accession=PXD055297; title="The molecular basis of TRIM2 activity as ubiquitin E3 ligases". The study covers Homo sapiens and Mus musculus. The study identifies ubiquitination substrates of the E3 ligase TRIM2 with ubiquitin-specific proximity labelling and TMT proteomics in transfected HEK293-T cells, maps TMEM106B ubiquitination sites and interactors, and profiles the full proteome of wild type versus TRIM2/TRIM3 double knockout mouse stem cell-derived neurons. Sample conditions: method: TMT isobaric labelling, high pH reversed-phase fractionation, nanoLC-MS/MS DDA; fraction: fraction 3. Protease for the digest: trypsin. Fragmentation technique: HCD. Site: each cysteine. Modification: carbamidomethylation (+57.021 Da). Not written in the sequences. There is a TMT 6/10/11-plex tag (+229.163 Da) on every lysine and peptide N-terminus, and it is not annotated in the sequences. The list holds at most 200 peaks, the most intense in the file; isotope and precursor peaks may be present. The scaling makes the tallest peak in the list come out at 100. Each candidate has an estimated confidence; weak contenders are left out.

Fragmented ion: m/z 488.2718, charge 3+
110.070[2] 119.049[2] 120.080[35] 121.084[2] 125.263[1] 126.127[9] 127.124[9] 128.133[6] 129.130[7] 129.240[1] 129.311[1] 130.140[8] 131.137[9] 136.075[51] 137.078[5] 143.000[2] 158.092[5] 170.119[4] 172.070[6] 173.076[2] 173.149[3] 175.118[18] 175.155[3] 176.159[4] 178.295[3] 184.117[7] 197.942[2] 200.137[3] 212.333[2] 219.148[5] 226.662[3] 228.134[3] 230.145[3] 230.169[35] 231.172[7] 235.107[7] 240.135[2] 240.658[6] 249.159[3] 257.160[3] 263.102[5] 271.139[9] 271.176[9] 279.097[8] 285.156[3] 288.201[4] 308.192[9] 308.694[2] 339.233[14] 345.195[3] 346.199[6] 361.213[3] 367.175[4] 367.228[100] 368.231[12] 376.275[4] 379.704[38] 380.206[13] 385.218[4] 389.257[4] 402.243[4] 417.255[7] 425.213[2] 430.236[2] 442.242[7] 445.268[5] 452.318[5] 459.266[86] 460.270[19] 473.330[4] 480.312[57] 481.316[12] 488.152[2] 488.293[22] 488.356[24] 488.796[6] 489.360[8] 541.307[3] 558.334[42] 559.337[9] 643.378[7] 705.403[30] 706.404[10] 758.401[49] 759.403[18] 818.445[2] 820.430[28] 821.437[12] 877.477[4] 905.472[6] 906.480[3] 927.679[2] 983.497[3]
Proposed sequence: HLYDFVGNIR
Estimated confidence: 99%
Error: +0.3 ppm | Matched intensity: 83% | Neutral mass: 1461.794 Da
Peaks accounted for: imm(H) 110.07, imm(F) 120.08, imm(F) M+1 121.08, tag reporter 126.13, tag reporter 127.12, tag reporter 128.13, tag reporter 129.13, tag reporter 130.14, tag reporter 131.14, imm(Y) 136.08, imm(Y) M+1 137.08, y1-NH3 158.09, int(GN) 172.07, int(GN) M+1 173.08, y1 175.12, b1++ 184.12, int(NI-CO) 200.14, int(NI) 228.13, cleaved tag 230.17, cleaved tag M+1 231.17, int(DF-CO) 235.11, b2++ 240.66, int(DF) 263.10, int(VGN) 271.14, y2-NH3 271.18, int(YD) 279.10, int(GNI) 285.16, y2 288.20, a1 339.23, b1 367.23, b1 M+1 368.23, b4++ 379.70, b4++ M+1 380.21, y3-NH3 385.22, y3 402.24, y4-NH3 442.24, a2 452.32, y4 459.27, y4 M+1 460.27, b2 480.31, b2 M+1 481.32, y5-NH3 541.31, y5 558.33, y5 M+1 559.34, b3 643.38, y6 705.40, y6 M+1 706.40, b4 758.40, b4 M+1 759.40, y7 820.43, y7 M+1 821.44, a5 877.48, b5 905.47, b5 M+1 906.48, y8 983.50